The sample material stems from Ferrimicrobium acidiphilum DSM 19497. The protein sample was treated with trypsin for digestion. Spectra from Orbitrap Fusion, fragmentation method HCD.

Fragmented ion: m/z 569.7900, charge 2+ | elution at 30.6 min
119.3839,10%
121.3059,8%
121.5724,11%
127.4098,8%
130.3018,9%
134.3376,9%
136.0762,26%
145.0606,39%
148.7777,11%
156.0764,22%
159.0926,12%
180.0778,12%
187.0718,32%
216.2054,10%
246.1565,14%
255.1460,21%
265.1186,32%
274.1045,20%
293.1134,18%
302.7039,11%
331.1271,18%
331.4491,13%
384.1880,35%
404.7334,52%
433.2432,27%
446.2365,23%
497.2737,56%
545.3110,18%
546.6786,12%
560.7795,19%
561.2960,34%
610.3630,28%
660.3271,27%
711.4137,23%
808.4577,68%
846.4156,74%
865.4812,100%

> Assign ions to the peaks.
y1 +H (156.0764) | y2 +V (255.1460) | y3 +E (384.1880) | y4 +L (497.2737) | y5 +L (610.3630) | y6 +T (711.4137) | y7 +P (808.4577) | y7^2 (404.7334) | y8 +G (865.4812) | y8^2 (433.2432) | b2 +SG (145.0606) | b3 +E (274.1045) | b4 +G (331.1271) | prec-H2O^2 (560.7795) | internal-GE (187.0718)

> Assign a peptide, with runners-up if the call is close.
SGEGPTLLEVH (0.99)

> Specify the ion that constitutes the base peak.
m/z 865.4812 corresponds to y8, i.e. the last 8 residues (GPTLLEVH), charge 1+.

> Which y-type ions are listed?
y1, y2, y3, y4, y5, y6, y7 and y8.